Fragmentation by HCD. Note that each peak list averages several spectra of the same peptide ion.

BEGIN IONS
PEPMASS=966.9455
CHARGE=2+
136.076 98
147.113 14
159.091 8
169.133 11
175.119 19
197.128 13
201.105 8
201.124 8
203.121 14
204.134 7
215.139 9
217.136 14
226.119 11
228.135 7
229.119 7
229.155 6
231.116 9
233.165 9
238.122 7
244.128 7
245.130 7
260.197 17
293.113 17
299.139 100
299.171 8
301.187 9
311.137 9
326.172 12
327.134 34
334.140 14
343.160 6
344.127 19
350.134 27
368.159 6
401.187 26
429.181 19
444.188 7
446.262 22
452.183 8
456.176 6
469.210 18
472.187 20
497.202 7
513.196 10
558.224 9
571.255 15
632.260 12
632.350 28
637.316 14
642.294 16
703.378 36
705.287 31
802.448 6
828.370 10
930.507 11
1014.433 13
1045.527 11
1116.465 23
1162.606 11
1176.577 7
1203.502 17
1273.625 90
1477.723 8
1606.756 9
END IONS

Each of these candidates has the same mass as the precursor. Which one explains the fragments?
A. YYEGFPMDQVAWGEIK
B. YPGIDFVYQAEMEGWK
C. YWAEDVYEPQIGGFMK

YYEGFPMDQVAWGEIK, labeled A. The matched b and y ions number 15 for A, 2 for B and 1 for C.

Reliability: confident
Peak annotations: y1 +K (147.113) | y2 +I (260.197) | y4 +GE (446.262) | y6 +AW (703.378) | y7 +V (802.448) | y8 +Q (930.507) | y9 +D (1045.527) | y10 +M (1176.577) | y11 +P (1273.625) | y11++ (637.316) | y13 +GF (1477.723) | y14 +E (1606.756) | b2 +YY (327.134) | b3 +E (456.176) | b4 +G (513.196) | a2 (299.139) | internal FP-CO (217.136) | internal QV (228.135) | internal FP (245.130) | internal YE (293.113) | internal QVA (299.171) | internal EGF (334.140) | internal DQV (343.160) | internal PMD (344.127) | internal YEG (350.134) | internal AWGE (444.188) | internal PMDQ (472.187) | internal YEGF (497.202) | internal PMDQV (571.255) | internal PMDQVA (642.294) | imm(Y) (136.076) | imm(W) (159.091)